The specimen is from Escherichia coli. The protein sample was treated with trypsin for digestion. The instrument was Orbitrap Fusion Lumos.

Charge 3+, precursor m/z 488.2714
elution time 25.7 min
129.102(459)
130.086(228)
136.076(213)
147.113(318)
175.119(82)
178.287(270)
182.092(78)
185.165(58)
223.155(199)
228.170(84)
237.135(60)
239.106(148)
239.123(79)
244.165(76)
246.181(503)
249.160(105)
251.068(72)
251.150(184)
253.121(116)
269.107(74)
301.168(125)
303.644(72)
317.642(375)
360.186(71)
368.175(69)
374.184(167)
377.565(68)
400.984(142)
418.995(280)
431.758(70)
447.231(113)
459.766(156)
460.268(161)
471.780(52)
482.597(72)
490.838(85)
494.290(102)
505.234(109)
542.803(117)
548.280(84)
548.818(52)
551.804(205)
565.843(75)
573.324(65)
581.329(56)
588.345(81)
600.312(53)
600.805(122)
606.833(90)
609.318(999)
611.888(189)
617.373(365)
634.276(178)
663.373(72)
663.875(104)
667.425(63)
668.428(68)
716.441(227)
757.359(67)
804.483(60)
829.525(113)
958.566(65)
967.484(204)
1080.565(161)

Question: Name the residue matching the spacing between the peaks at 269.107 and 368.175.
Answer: Spacing 99.068 -> valine (V), residue mass 99.068.

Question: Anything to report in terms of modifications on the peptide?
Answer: No, there is none to report.

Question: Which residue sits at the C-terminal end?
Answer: Lysine, i.e. K.

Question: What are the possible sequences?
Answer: HMVHELVSNLRK - near certain, 99%

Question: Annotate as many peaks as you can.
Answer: y1 at 147.113 | y5 at 617.373 | y6 at 716.441 | y7 at 829.525 | y8 at 958.566 | y11^2 at 663.373 | b2 at 269.107 | b3 at 368.175 | b4 at 505.234 | b4^2 at 253.121 | b5 at 634.276 | b5^2 at 317.642 | b6^2 at 374.184 | y1-18 at 129.102 | y1-17 at 130.086 | prec-17^3 at 482.597 | y11^2+i at 663.875